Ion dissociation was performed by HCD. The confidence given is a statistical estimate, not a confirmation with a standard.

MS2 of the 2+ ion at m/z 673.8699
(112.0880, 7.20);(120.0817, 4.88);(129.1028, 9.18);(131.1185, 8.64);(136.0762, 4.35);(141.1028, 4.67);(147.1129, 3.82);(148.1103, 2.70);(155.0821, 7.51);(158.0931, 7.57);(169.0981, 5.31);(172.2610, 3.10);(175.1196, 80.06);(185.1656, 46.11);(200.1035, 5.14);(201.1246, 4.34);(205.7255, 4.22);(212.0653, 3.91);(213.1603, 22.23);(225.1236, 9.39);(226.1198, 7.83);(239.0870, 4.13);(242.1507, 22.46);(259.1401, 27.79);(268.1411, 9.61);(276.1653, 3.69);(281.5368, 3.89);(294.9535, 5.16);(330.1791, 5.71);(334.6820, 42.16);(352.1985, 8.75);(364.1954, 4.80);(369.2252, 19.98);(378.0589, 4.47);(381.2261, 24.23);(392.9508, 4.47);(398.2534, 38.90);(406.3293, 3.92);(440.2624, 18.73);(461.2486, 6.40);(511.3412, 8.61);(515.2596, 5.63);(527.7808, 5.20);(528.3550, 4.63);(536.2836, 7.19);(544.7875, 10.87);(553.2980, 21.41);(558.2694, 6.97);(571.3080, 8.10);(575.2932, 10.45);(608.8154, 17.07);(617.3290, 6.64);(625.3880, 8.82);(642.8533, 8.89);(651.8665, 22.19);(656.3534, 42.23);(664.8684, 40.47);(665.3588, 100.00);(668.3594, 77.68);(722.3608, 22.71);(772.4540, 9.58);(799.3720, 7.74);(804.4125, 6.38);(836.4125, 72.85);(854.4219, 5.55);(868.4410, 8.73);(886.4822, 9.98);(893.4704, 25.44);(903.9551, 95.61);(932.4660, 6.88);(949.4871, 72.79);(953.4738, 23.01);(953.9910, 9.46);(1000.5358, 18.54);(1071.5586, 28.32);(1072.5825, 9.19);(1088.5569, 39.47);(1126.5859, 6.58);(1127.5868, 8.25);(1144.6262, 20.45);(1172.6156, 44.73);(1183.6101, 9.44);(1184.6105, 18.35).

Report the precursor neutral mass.
1345.725 Da, where the mass equals 2 times (m/z − 1.00728).

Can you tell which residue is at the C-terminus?
Arginine, i.e. R.

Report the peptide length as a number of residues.
11 amino acid residues.

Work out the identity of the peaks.
  175.1196 y1 +R
  276.1653 y2 +T
  461.2486 y4 +NA
  575.2932 y5 +N
  722.3608 y6 +F
  836.4125 y7 +N
  949.4871 y8 +I
  553.2980 y9^2 +R
  242.1507 b2 +[Carbamyl]-VV
  398.2534 b3 +R
  511.3412 b4 +I
  625.3880 b5 +N
  772.4540 b6 +F
  886.4822 b7 +N
  1000.5358 b8 +N
  1071.5586 b9 +A
  536.2836 b9^2
  1172.6156 b10 +T
  158.0931 y1-NH3
  259.1401 y2-NH3
  330.1791 y3-NH3
  558.2694 y5-NH3
  932.4660 y8-NH3
  1088.5569 y9-NH3
  544.7875 y9-NH3^2
  381.2261 b3-NH3
  527.7808 b9-NH3^2
  1144.6262 a10
  664.8684 precursor-H2O^2
  665.3588 precursor-NH3^2
  112.0880 R-NH3 immonium
  120.0817 F immonium

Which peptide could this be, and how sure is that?
[Carbamyl]-VVRINFNNATR
Confidence: 99%

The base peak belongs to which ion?
The ion precursor-NH3^2 accounts for m/z 665.3588: the whole peptide after loss of ammonia.

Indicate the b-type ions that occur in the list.
b2, b3, b4, b5, b6, b7, b8, b9 and b10.

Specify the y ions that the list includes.
y1, y2, y4, y5, y6, y7, y8 and y9.